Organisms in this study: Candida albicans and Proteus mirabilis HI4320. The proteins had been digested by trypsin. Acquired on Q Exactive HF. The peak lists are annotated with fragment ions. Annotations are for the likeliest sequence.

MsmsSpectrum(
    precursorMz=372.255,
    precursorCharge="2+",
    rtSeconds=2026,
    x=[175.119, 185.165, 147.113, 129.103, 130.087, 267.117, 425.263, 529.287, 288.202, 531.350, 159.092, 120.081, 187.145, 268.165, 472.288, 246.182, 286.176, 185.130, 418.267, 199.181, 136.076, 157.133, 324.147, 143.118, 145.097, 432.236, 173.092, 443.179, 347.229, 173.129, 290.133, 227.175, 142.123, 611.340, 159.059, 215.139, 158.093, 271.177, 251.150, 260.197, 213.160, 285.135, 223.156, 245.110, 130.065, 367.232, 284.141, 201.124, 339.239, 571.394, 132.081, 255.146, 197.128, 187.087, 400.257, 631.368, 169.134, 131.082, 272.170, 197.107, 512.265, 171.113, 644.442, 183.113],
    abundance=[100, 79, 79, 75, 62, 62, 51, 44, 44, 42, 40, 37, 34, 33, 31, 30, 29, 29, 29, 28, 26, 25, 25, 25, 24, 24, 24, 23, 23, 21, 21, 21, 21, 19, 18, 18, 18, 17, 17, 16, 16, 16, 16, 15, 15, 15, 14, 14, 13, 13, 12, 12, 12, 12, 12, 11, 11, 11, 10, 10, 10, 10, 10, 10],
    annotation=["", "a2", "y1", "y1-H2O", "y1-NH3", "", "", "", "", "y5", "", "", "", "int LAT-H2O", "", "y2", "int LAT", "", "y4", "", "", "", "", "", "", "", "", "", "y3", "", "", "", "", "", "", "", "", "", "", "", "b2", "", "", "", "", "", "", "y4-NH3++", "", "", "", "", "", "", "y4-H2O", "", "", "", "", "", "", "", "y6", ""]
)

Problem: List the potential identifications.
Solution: VLLATVK - firm, 98%

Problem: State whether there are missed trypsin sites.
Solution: There are none.